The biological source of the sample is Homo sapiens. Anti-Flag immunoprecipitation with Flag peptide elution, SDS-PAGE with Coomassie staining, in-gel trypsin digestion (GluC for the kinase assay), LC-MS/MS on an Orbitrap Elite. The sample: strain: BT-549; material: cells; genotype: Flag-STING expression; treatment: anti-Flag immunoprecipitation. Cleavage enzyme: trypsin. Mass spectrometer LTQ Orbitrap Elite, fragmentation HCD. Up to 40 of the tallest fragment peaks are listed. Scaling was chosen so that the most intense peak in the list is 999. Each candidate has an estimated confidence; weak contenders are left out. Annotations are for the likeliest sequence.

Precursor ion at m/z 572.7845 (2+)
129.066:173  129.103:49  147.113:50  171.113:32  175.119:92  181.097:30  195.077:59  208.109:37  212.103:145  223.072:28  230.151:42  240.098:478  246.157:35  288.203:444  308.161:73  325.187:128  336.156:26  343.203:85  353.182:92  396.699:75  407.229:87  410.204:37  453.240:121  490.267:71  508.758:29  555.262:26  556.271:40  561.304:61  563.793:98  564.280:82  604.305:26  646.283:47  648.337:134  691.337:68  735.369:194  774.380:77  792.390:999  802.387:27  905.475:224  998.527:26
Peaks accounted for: 175.119 = y1, 212.103 = a2, 223.072 = b2-NH3, 240.098 = b2, 325.187 = a3, 336.156 = b3-NH3, 353.182 = b3, 396.699 = y7²⁺, 453.240 = y8²⁺, 508.758 = y9²⁺, 564.280 = precursor-NH3²⁺, 774.380 = y7-H2O, 792.390 = y7, 905.475 = y8
Likeliest peptide: QQ[Ammonia-loss]LSSEQVSR
Probability correct: 35%
Lower-ranked matches: none in contention